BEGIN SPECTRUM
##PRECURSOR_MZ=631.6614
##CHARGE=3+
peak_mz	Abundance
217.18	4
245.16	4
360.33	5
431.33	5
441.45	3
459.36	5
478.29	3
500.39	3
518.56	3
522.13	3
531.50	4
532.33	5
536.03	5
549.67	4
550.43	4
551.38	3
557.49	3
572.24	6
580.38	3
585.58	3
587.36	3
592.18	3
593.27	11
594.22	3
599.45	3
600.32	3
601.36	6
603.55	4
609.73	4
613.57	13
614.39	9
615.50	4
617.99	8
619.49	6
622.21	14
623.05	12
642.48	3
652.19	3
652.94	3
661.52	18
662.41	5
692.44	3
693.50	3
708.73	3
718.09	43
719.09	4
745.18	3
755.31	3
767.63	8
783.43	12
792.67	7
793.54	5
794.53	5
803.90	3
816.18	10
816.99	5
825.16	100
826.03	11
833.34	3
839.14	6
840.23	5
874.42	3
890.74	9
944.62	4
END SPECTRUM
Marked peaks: 593.27 (y5) | 692.44 (y6 +V) | 617.99 (y11(2+)) | 661.52 (y12(2+) +S) | 718.09 (y13(2+) +I) | 767.63 (y14(2+) +V) | 825.16 (y15(2+) +D) | 890.74 (y16(2+) +M) | 245.16 (b2 +LM) | 360.33 (b3 +D) | 459.36 (b4 +V) | 816.18 (y15-18(2+)) | 594.22 (y5 M+1)
Sequence: LMDVISPTDKTVDALM[Oxidation]K
Certainty: almost certain
Molecular formula: C81H141N19O28S2 | Monoisotopic mass: 1891.9635 Da | Backbone bonds with an ion: 8 of 16 | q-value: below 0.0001

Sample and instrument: The peptides come from proteins digested with trypsin. Low-resolution MS/MS; allow 0.5 m/z on fragment masses.